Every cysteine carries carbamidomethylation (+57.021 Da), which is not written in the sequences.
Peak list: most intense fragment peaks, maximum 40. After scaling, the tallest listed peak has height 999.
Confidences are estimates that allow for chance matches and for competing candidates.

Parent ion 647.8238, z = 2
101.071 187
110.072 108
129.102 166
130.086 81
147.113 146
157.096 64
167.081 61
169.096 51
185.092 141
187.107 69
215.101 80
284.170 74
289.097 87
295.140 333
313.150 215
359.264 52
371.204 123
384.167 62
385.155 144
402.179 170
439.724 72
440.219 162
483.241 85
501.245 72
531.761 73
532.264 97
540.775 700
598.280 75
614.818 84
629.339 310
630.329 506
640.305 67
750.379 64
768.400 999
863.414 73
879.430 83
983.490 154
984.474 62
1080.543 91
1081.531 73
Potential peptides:
* VDPSQPSNVSHK [0.99]
PTMs: none; Error: +1.3 ppm; Bond coverage: 6 of 11; Protein match: Rho guanine nucleotide exchange factor 28 (ARHGEF28, Q8N1W1); Taxon: Homo sapiens; Precursor neutral mass: 1293.633 Da
Fragment ions: 147.113 = y1 +K, 284.170 = y2 +H, 371.204 = y3 +S, 768.400 = y7, 983.490 = y9 +SQ, 1080.543 = y10 +P, 540.775 = y10²⁺, 215.101 = b2 +VD, 129.102 = y1-H2O, 130.086 = y1-NH3, 879.430 = y8-NH3, 439.724 = y8-H2O²⁺, 440.219 = y8-NH3²⁺, 483.241 = y9-H2O²⁺, 532.264 = y10-NH3²⁺, 187.107 = a2, 157.096 = PS-CO internal, 167.081 = PS-H2O internal, 185.092 = PS internal, 295.140 = PSQ-H2O internal, 313.150 = PSQ internal, 101.071 = Imm-Q, 110.072 = Imm-H

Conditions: Sample origin: Homo sapiens. Recorded for this sample: material: cell line; strain: DOV13. Proteolysis: trypsin. Fragmented using HCD.